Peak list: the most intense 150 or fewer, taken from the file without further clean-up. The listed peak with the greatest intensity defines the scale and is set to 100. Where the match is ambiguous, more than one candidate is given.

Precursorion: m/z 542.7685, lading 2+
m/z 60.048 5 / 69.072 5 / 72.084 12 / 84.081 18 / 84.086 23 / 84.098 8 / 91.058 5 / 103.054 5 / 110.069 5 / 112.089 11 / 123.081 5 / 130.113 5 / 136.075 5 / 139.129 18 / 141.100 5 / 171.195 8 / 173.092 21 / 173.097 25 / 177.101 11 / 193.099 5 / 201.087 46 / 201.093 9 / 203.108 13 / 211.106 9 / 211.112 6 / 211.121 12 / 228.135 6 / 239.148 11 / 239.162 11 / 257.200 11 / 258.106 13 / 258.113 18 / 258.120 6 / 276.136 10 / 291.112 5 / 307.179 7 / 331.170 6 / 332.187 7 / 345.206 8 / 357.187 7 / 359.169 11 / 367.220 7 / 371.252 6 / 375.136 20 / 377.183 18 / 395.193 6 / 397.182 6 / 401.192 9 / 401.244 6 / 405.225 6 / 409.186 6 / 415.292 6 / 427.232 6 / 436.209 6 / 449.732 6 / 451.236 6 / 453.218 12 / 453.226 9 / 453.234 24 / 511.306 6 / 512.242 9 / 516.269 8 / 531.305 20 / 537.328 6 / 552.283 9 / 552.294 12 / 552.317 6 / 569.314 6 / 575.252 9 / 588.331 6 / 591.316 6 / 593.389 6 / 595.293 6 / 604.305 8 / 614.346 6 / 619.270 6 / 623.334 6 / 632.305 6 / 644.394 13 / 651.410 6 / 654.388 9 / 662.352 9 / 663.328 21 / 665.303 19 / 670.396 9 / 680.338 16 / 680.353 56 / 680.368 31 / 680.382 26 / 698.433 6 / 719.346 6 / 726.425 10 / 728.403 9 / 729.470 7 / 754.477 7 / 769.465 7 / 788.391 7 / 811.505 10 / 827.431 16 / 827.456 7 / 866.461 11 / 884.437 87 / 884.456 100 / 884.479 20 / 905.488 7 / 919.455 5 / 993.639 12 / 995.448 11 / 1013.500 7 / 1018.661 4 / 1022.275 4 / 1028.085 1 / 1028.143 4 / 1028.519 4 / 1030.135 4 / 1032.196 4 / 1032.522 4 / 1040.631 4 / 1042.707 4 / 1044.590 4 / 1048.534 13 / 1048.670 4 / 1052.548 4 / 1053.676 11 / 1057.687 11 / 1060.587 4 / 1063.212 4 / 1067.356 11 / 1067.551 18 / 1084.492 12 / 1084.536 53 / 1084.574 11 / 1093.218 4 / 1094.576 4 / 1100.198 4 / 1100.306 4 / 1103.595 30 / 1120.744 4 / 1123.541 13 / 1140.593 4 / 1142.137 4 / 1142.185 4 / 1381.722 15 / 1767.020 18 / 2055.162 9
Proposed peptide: AEGFQVRMF (99%)
Formula: C49H73N13O13S | Mass error: +4.9 ppm | Bond coverage: 8 of 8 | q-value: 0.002 | From protein: Mitofusin-2 (MFN2, O95140) | Neutral mass: 1083.522 Da
Peak labels: 173.09 -> a2; 201.09 -> b2; 258.11 -> b3; 436.21 -> y3-NH3; 453.23 -> y3; 531.31 -> internal-FQVR; 552.29 -> y4; 604.31 -> a6; 632.31 -> b6; 663.33 -> y5-NH3; 680.35 -> y5; 788.39 -> b7; 827.43 -> y6; 884.44 -> y7; 919.46 -> b8; 1013.50 -> y8

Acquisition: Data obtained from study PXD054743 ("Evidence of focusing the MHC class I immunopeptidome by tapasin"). Taxon: Homo sapiens. The sample: strain: LCL 721.220; material: B-lymphoblast cell line; genotype: HLA-B*44:02 with tapasin; extract: MHC class I immunoaffinity purified peptides, acid eluted; fraction: 5. The experiment did not involve protease digestion of the sample. Source instrument: TripleTOF 5600.